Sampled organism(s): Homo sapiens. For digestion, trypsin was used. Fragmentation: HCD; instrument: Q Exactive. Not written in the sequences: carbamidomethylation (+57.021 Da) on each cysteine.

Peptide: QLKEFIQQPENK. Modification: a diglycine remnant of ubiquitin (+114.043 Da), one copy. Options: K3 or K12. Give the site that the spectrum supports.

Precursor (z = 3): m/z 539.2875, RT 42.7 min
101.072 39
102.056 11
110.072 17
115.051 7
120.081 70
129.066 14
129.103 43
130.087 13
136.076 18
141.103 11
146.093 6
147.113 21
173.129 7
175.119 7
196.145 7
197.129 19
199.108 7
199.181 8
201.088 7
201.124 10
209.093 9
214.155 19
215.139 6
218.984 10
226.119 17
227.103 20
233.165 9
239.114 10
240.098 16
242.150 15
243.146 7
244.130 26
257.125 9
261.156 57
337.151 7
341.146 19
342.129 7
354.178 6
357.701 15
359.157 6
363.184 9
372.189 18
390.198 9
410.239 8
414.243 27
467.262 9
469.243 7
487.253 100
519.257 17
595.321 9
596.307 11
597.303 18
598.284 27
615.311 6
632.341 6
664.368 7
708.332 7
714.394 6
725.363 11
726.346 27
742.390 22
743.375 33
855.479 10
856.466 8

With the modification on K3 there is a fit to y1 at 147.113, y4 at 487.253 and y6 at 743.375; with it on K12 there is not. The modified residue is K3: QLK[GG]EFIQQPENK.

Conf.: confident
Marked peaks:
101.072  a1
102.056  imm E
120.081  imm F
129.103  y1-H2O
130.087  y1-NH3
147.113  y1
199.108  internal PE-CO
209.093  internal PE-H2O
214.155  a2
226.119  internal QP
227.103  internal PE
242.150  b2
243.146  y2-H2O
244.130  y4++
257.125  internal QQ
261.156  y2
341.146  internal PEN
354.178  internal QQP
363.184  y6-H2O++
372.189  y6++
390.198  y3
467.262  b3-NH3
469.243  y4-H2O
487.253  y4
519.257  internal K[GG]EF
595.321  b4-H2O
596.307  b4-NH3
597.303  y5-H2O
598.284  y5-NH3
615.311  y5
632.341  internal LK[GG]EF
725.363  y6-H2O
726.346  y6-NH3
742.390  b5-H2O
743.375  y6
855.479  b6-H2O